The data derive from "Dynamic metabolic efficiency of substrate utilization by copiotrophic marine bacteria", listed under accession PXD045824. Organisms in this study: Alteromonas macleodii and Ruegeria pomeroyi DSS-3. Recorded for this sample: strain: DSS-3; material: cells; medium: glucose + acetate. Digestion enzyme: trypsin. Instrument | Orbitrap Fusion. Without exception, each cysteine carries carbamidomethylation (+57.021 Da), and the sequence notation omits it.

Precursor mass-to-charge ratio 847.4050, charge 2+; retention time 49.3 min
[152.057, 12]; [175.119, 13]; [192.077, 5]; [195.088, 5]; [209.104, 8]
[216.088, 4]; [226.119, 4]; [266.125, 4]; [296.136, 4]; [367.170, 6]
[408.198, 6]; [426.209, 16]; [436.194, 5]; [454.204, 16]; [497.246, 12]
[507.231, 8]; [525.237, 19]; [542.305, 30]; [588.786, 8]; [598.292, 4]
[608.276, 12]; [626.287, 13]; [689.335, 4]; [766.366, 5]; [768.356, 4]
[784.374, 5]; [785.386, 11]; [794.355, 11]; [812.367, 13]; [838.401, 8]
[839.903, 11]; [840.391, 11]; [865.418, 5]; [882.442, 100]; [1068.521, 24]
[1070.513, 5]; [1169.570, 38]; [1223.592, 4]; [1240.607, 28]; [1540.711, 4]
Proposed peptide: GTTGHATWPGGEPQAAR
Match confidence: firm, 99%
PTMs: none; Monoisotopic mass: 1692.7968 Da; Precursor error: -0.8 ppm; Explained intensity: 85%; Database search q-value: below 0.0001; Protein: Acetolactate synthase, catabolic, putative (SPO2885, Q5LPG3); Species: Ruegeria pomeroyi; Neutral mass: 1692.795 Da
Marked peaks: 175.119 = y1, 195.088 = int(GH), 209.104 = int(HA), 226.119 = int(PQ), 266.125 = int(GHA), 296.136 = int(TGH), 367.170 = int(TGHA), 426.209 = a5, 436.194 = b5-H2O, 454.204 = b5, 497.246 = a6, 507.231 = b6-H2O, 525.237 = b6, 542.305 = y5, 598.292 = a7, 608.276 = b7-H2O, 626.287 = b7, 689.335 = y13++, 768.356 = y8-NH3, 784.374 = a8, 785.386 = y8, 794.355 = b8-H2O, 812.367 = b8, 838.401 = prec-H2O++, 865.418 = y9-NH3, 882.442 = y9, 1068.521 = y10, 1169.570 = y11, 1240.607 = y12